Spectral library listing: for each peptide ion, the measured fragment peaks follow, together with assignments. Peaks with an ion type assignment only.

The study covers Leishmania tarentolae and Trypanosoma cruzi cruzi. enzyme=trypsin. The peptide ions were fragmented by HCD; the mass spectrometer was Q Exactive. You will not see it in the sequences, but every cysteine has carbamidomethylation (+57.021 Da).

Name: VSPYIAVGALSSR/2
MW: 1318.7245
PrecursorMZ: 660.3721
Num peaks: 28
136.076 155 Y immonium
159.113 138 a2+
175.119 73 y1+
185.093 45 internal-SP
187.108 84 b2+
233.129 631 internal-PY-CO
249.160 42 internal-YI-CO
261.124 812 internal-PY
266.150 64 b3-H2O+
277.155 35 internal-YI
332.161 41 y3-NH3+
348.156 114 internal-SPY
374.208 294 internal-PYI
419.230 47 a4+
445.245 249 y4-NH3+
447.223 56 b4+
461.242 64 internal-SPYI
462.268 79 y4+
533.309 75 y5+
544.313 79 internal-PYIAV
567.320 138 y11++
590.326 707 y6+
631.343 52 b6+
689.395 453 y7+
760.432 999 y8+
873.516 610 y9+
1036.579 217 y10+
1133.635 175 y11+
Certainty: near certain, 99%

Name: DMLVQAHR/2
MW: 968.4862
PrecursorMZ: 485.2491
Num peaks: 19
72.082 999 V immonium
84.045 81 Q-NH3 immonium
86.097 823 L/I immonium
101.072 133 Q immonium
104.053 62 M immonium
110.072 131 H immonium
112.088 113 R-NH3 immonium
175.119 574 y1+
185.165 289 internal-LV-CO
200.104 54 internal-QA
213.160 84 internal-LV
219.080 474 a2+
247.076 578 b2+
312.179 46 y2+
360.159 164 b3+
383.215 148 y3+
511.274 345 y4+
610.343 332 y5+
723.425 234 y6+
Certainty: near certain, 99%

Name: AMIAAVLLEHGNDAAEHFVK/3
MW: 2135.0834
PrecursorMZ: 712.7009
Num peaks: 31
147.113 110 y1+
157.133 116 internal-IA-CO
175.090 999 a2+
185.128 204 internal-IA
197.130 70 y3++
203.085 918 b2+
213.159 73 internal-VL
242.150 269 internal-AAV
256.166 240 internal-IAA
284.197 159 internal-AVL
285.135 83 internal-HF
316.170 377 b3+
355.233 210 internal-IAAV
387.204 189 b4+
393.249 138 y3+
458.240 79 b5+
530.311 187 y4+
612.790 90 y11++
659.350 86 y5+
668.806 73 y12-NH3++
677.325 74 y12++
733.855 127 y13++
790.401 205 y14++
801.426 73 y7+
875.450 123 y16++
910.968 407 y17++
967.519 133 y18++
1087.515 259 y10+
1224.592 285 y11+
1353.631 109 y12+
1466.695 106 y13+
Certainty: near certain, 99%